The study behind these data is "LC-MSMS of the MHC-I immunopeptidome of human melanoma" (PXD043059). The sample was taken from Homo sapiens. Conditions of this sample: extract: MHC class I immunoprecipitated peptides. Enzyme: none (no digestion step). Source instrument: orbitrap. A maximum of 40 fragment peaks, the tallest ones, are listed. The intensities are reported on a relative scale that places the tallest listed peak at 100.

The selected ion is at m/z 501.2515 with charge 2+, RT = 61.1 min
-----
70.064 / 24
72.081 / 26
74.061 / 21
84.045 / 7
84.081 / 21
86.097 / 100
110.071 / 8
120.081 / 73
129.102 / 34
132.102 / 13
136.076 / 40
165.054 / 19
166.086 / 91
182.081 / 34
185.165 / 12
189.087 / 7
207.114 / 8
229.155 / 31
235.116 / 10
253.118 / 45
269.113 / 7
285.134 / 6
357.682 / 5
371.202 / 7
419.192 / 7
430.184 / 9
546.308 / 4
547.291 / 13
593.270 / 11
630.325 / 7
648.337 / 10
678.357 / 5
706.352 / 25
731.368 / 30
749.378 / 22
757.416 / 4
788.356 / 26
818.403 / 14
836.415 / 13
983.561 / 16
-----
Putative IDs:
* KPSSFTTSF (confidence 99%)
Modifications: none | Explained intensity: 45% | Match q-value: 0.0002 | From protein: Kinesin-like protein KIF18A (KIF18A, Q8NI77) | Position in protein: 724-732 | Taxon: Homo sapiens | Observed mass: 1000.488 Da | Order not fixed by the main ion series: K1-F5
Identified fragments:
70.064	immonium P
74.061	immonium T
84.081	immonium K-NH3
120.081	immonium F
166.086	y1
253.118	y2
419.192	int PSSF
547.291	b5
630.325	b6-H2O
648.337	b6
731.368	b7-H2O
749.378	b7
818.403	b8-H2O
836.415	b8